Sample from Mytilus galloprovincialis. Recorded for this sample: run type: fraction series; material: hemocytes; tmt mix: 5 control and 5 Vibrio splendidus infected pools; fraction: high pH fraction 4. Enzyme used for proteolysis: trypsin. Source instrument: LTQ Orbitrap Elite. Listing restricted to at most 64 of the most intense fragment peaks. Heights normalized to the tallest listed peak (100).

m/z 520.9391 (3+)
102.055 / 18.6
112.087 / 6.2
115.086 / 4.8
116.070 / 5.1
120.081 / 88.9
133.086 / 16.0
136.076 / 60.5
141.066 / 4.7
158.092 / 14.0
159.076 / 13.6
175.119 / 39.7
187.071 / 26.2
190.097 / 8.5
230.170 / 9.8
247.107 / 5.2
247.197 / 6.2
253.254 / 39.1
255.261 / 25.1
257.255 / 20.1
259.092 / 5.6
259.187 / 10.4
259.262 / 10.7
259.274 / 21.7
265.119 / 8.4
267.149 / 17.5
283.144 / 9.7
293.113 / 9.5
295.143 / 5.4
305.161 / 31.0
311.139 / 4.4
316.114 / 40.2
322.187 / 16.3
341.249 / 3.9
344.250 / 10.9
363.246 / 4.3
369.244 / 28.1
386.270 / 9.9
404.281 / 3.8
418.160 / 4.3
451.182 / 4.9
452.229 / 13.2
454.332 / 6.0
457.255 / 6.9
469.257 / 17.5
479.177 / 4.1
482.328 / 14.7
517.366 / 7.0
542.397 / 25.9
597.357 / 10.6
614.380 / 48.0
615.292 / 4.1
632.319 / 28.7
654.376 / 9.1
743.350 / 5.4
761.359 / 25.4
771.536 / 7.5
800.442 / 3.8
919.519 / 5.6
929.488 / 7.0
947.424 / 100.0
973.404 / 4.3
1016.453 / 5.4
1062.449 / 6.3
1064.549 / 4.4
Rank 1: (tmt)-RLN(deam)GEEYFFR
Match confidence: 0.99
Chemical formula: C69[13C]4H106N17[15N]O20
Theoretical neutral mass: 1559.7935 Da
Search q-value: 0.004
Measured neutral mass: 1559.795 Da
Residues the ladder does not order: G4-E5
Marked peaks: 175.12 (y(1) +R), 322.19 (y(2) +F), 469.26 (y(3) +F), 632.32 (y(4) +Y), 761.36 (y(5) +E), 947.42 (y(7) +GE), 1062.45 (y(8) +N(deam)), 386.27 (b(1) +(tmt)-R), 614.38 (b(3) +LN(deam)), 800.44 (b(5) +GE), 929.49 (b(6) +E), 158.09 (y(1)-NH3), 305.16 (y(2)-NH3), 452.23 (y(3)-NH3), 615.29 (y(4)-NH3), 743.35 (y(5)-H2O), 482.33 (b(2)-NH3), 597.36 (b(3)-NH3), 654.38 (b(4)-NH3), 159.08 (GE-CO internal), 187.07 (GE internal), 259.09 (EE internal), 265.12 (EY-CO internal), 267.15 (FF-CO internal), 283.14 (YF-CO internal), 293.11 (EY internal), 295.14 (FF internal), 311.14 (YF internal), 316.11 (GEE internal), 479.18 (GEEY internal), 102.06 (E immonium), 112.09 (R-NH3 immonium), 120.08 (F immonium), 136.08 (Y immonium), 230.17 (cleaved tag)